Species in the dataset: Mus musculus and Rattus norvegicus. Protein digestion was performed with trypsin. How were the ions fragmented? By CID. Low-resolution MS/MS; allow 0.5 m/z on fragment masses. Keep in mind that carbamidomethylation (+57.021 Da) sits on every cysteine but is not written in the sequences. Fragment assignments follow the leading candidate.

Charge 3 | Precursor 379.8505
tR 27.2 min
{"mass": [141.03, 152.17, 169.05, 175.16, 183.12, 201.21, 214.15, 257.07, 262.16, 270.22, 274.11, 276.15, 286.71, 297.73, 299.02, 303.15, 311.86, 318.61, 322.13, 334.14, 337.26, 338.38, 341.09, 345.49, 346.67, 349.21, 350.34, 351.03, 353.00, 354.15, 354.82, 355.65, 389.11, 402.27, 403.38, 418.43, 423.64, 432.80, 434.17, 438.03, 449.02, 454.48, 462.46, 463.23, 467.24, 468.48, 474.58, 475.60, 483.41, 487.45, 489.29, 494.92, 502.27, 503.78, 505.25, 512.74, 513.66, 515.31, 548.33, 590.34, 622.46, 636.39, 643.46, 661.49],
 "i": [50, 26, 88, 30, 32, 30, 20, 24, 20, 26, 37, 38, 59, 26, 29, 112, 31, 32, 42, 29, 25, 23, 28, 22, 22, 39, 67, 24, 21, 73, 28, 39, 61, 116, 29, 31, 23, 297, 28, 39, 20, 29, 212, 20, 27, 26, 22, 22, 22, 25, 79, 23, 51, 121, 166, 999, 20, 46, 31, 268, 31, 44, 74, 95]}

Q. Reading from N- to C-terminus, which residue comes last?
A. K (lysine).

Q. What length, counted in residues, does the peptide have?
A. 9 residues.

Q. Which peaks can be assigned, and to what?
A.
303.15: y2 +RK
505.25: y4 +SD
169.05: y4^3
636.39: y5 +M
432.80: y7^2 +DL
512.74: y8^2 +C
274.11: b2 +IC
389.11: b3 +D
502.27: b4 +L
503.78: y8-18^2

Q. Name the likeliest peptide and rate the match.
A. ICDLMSDRK
Confidence in the match: 99%

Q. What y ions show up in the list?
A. y2, y4, y5, y7 and y8.

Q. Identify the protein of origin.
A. Glutamate receptor ionotropic, NMDA 2B (Grin2b, Q01097, Mus musculus), residues 85 to 93; the same sequence is also encoded elsewhere (other genes: 1).

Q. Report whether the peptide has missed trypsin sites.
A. 1 found, after R8.